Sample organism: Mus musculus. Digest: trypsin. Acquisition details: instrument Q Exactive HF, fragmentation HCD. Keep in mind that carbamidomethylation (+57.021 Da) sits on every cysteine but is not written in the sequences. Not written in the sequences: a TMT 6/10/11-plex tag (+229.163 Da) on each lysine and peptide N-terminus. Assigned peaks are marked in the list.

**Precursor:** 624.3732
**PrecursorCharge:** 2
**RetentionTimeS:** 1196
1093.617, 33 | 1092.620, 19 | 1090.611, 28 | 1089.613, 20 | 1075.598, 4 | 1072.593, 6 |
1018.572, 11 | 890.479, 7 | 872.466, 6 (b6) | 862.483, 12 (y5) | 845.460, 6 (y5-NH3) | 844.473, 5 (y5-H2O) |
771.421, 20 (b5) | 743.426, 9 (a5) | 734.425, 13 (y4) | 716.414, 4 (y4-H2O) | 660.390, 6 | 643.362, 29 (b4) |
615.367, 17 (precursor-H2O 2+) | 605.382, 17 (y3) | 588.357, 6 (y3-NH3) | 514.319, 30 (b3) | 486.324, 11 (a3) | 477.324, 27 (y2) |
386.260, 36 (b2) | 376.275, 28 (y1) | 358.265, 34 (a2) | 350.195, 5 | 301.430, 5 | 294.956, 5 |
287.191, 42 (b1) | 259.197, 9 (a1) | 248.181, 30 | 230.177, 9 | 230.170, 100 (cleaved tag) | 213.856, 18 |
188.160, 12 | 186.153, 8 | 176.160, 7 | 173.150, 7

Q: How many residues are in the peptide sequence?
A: 7 residues long.

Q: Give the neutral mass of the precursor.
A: Neutral mass = 2 × (m/z − 1.00728) = 1246.732 Da.

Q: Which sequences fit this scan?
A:
- GVQEQTK 99%